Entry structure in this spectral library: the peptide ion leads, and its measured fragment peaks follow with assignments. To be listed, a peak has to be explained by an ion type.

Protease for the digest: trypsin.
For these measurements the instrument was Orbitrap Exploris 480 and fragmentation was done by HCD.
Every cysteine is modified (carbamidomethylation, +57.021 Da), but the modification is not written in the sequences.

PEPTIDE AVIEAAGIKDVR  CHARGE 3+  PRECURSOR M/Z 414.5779
143.117 999 a2
171.112 295 b2
175.118 324 y1
274.186 538 y2
479.767 108 y9^2
517.309 94 y4
687.411 135 y6
758.452 114 y7
829.484 183 y8
Estimated confidence: 99%

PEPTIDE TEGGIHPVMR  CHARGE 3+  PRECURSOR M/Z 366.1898
110.071 999 Imm-H
175.118 341 y1
203.102 350 a2
231.096 77 b2
251.643 75 y4^2
320.172 227 y5^2
405.226 96 y3
433.734 92 y8^2
502.277 789 y4
639.337 154 y5
Estimated confidence: 99%